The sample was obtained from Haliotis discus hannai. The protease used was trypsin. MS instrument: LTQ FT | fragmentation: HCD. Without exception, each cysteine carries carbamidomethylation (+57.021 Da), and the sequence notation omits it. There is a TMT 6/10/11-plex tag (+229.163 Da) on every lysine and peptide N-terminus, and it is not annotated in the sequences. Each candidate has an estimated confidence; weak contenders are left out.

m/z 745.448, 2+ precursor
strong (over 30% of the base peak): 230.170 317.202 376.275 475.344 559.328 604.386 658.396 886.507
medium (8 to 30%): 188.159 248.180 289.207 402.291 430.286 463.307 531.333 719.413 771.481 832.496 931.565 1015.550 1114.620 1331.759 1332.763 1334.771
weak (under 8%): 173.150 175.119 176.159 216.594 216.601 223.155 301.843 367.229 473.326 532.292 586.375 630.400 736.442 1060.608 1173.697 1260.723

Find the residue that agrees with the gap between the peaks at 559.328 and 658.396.
Spacing 99.068 -> valine (V), residue mass 99.068.

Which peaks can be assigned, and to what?
230.170	intact tag
289.207	a1
317.202	b1
376.275	y1
402.291	a2
430.286	b2
475.344	y2
531.333	a3
559.328	b3
586.375	y3-18
604.386	y3
630.400	a4
658.396	b4
719.413	y4
736.442	prec-18(2+)
771.481	b5
832.496	y5
886.507	b6
931.565	y6
1015.550	b7
1060.608	y7
1114.620	b8
1173.697	y8

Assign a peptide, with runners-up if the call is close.
1. SLEVLDEVK - 99%

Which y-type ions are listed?
y1, y2, y3, y4, y5, y6, y7 and y8.

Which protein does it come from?
Chaperonin containing T-complex polypeptide subunit zeta (H9AWU2), residues 130 to 138.

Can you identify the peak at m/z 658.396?
mz=658.396; ion=b4; description=the first 4 residues (SLEV), charge 1+